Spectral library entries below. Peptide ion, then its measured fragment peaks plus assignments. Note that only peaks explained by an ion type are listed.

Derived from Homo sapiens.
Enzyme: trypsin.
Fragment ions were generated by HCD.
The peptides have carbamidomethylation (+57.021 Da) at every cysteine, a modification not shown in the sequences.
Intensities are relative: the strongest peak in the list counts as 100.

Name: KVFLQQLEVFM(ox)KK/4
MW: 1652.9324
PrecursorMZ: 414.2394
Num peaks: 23
101.071 34 immonium Q
102.055 13 immonium E
120.081 100 immonium F
129.102 61 y1-18
130.086 9 y1-17
147.112 21 y1
275.207 10 y2
347.244 8 a3
357.229 12 b3-18
375.238 34 b3
390.208 12 y6-18(2+)
422.241 8 y3
455.754 16 y7(2+)
460.326 7 a4
488.321 19 b4
505.310 9 y4-64
510.779 13 y8-18(2+)
511.275 23 y8-17(2+)
569.309 24 y4
575.300 12 y9-17(2+)
604.382 9 y5-64
668.377 15 y5
797.419 12 y6
Match probability: 0.99

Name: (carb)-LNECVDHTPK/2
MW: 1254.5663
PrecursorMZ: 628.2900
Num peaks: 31
102.056 23 immonium E
110.072 67 immonium H
129.103 100 a1
130.087 14 y1-17
133.043 9 immonium C(cam)
147.113 33 y1
157.098 51 b1
216.099 5 internal NE-28
226.157 6 y2-18
244.094 17 internal NE
244.166 49 y2
254.113 6 b2-17
271.141 15 b2
345.215 18 y3
354.142 12 internal DHT
383.155 5 b3-17
400.184 10 b3
453.210 5 internal VDHT
464.262 5 y4-18
482.272 12 y4
484.221 16 y8-18(2+)
493.223 12 y8(2+)
541.736 5 y9-17(2+)
550.247 45 y9(2+)
597.302 19 y5
619.781 36 prec-17(2+)
696.373 16 y6
856.406 33 y7
967.429 9 y8-18
985.446 26 y8
1099.485 18 y9
Match probability: 0.90

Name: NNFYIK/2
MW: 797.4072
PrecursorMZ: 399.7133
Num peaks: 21
120.082 46 immonium F
129.103 93 y1-18
130.087 70 y1-17
136.077 38 immonium Y
147.114 100 y1
212.068 27 b2-17
229.095 18 b2
234.127 9 internal NF-28
242.188 18 y2-18
260.199 69 y2
262.121 6 internal NF
277.157 6 y4-17(2+)
283.146 24 internal FY-28
311.141 33 internal FY
359.137 15 b3-17
376.164 18 b3
423.263 58 y3
425.184 13 internal NFY
570.333 33 y4
667.349 14 y5-17
684.378 14 y5
Match probability: 0.99

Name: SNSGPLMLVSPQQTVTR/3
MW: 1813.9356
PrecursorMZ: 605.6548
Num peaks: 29
175.119 20 y1
183.149 4 internal PL-28
185.056 4 b2-17
185.165 16 internal LV-28
202.082 17 b2
211.144 4 internal PL
213.160 13 internal LV
226.119 19 internal PQ
245.131 5 internal LM
276.166 4 y2
289.114 5 b3
357.698 7 y6-18(2+)
406.717 7 y7-17(2+)
415.230 82 y7(2+)
450.233 5 y8-17(2+)
458.746 31 y8(2+)
476.282 25 y4
669.297 6 b7-18
670.289 16 b7-17
715.371 8 y6-17
732.399 28 y6
782.386 15 b8-18
783.374 26 b8-17
800.393 7 b8
829.454 100 y7
882.449 7 b9-17
916.486 90 y8
969.475 5 b10-17
1015.555 26 y9
Match probability: 0.99

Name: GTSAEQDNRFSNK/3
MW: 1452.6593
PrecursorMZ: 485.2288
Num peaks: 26
102.056 10 immonium E
120.081 4 immonium F
129.102 54 y1-18
130.086 13 y1-17
131.082 57 y2(2+)
141.066 17 b2-18
147.113 19 y1
159.076 41 b2
173.092 4 internal AE-28
201.087 3 internal AE
228.097 13 b3-18
261.156 5 y2
348.187 4 y3
383.204 21 y6(2+)
479.228 16 prec-18(3+)
496.233 17 y8-17(2+)
504.749 24 y8(2+)
560.262 28 y9-18(2+)
569.265 44 y9(2+)
604.787 42 y10(2+)
639.293 9 y11-18(2+)
639.791 13 y11-17(2+)
648.302 100 y11(2+)
765.400 10 y6
880.418 13 y7
1008.481 11 y8
Match probability: 0.99